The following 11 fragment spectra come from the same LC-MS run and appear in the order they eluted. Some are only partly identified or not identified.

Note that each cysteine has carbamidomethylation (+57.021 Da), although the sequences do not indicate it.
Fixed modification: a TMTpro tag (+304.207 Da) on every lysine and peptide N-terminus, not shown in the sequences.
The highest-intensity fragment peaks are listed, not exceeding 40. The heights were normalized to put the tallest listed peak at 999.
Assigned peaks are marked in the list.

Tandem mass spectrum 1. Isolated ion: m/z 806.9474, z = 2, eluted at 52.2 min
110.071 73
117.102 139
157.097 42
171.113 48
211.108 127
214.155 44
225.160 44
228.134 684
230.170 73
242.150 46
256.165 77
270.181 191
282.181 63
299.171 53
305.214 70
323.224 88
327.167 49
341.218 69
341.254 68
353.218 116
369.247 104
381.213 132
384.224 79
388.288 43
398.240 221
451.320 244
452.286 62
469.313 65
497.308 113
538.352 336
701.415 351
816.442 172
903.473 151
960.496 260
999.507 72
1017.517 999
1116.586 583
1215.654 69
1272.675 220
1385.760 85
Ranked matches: unassigned

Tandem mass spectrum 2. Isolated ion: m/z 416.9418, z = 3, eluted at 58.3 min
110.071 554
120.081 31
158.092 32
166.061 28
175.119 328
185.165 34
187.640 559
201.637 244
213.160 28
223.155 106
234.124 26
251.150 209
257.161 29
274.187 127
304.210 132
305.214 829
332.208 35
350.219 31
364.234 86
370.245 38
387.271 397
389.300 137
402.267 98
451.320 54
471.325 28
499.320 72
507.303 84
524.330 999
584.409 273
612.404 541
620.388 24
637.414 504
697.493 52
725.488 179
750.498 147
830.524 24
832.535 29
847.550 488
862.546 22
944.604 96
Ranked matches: no peptide assigned

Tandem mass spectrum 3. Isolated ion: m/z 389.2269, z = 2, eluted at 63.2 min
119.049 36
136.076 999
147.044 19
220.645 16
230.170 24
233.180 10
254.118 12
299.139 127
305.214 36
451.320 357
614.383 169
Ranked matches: no reliable match

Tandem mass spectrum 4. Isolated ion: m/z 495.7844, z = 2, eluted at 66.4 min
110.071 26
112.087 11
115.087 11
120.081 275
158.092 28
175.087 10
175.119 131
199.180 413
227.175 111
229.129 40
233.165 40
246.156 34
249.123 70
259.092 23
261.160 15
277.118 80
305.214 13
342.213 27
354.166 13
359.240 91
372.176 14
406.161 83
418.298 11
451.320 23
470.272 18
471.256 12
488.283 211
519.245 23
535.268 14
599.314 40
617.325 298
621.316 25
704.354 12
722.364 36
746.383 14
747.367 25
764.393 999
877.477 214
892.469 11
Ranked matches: unassigned

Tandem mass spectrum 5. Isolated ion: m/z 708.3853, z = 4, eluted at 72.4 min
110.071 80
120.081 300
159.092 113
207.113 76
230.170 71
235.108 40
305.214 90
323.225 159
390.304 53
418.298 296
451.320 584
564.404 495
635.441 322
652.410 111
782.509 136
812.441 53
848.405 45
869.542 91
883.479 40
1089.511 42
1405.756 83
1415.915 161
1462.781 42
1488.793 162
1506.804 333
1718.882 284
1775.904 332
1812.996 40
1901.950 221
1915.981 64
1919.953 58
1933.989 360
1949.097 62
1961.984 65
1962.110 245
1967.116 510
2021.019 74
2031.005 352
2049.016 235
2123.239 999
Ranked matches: no peptide assigned

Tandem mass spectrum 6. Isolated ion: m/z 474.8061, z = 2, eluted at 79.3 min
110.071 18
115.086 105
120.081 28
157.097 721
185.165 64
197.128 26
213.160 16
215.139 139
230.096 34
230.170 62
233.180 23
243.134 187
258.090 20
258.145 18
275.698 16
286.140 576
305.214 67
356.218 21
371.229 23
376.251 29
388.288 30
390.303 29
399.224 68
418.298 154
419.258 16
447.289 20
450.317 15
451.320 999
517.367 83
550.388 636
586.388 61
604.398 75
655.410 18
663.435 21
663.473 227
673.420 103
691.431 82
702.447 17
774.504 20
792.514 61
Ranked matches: unassigned

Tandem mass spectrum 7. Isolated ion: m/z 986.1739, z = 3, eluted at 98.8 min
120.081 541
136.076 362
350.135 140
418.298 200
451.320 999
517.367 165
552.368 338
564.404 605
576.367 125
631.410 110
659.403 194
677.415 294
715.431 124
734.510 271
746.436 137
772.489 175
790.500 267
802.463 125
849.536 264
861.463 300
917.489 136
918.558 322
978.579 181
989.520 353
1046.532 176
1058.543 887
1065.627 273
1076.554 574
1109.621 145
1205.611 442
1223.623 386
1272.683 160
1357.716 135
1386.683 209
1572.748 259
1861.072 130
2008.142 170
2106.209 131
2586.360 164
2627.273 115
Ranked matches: unidentified

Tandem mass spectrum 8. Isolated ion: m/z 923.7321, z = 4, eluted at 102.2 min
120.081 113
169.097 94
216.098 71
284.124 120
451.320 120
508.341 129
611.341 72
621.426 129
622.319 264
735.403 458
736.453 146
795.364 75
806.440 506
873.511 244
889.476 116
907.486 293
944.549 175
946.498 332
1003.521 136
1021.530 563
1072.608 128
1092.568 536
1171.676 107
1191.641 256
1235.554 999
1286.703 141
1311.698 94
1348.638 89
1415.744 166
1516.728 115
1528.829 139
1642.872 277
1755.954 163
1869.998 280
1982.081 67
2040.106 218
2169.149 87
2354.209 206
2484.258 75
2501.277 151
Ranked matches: not identified

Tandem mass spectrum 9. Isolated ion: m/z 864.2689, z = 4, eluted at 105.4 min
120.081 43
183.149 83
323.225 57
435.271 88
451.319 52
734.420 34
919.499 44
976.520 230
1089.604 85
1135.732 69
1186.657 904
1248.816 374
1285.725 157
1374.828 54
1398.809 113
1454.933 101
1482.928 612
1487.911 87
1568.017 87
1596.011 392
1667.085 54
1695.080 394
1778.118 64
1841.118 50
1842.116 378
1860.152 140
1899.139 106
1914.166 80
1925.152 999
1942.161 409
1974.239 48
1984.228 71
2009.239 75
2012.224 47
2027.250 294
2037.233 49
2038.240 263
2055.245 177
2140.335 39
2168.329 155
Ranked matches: not identified

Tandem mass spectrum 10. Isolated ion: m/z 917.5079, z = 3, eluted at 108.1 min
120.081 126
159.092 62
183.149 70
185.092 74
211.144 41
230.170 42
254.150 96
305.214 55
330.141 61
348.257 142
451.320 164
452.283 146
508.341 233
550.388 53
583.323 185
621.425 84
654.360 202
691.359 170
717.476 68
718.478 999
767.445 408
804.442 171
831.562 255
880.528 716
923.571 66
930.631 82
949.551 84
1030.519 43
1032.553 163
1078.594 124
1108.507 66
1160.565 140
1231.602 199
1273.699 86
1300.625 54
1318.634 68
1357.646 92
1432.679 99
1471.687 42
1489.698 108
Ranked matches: unassigned

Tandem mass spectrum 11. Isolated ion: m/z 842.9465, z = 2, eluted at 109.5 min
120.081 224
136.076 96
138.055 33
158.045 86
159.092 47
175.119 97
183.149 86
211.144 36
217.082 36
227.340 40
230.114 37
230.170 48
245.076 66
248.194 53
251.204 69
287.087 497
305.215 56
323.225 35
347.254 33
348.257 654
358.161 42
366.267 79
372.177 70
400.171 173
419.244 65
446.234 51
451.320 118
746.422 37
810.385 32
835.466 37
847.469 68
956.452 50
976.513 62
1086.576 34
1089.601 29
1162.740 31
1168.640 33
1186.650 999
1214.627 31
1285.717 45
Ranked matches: unknown

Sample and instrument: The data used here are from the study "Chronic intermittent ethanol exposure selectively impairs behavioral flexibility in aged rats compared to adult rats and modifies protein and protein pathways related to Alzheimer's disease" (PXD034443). The sample was prepared from Rattus norvegicus. Experimental condition: material: hippocampus; time: young adult (8 weeks old at start); tmt mix: ethanol gavage and water gavage rats; fraction: 21. Digestion: trypsin. Mass spectrometer used: Q Exactive HF.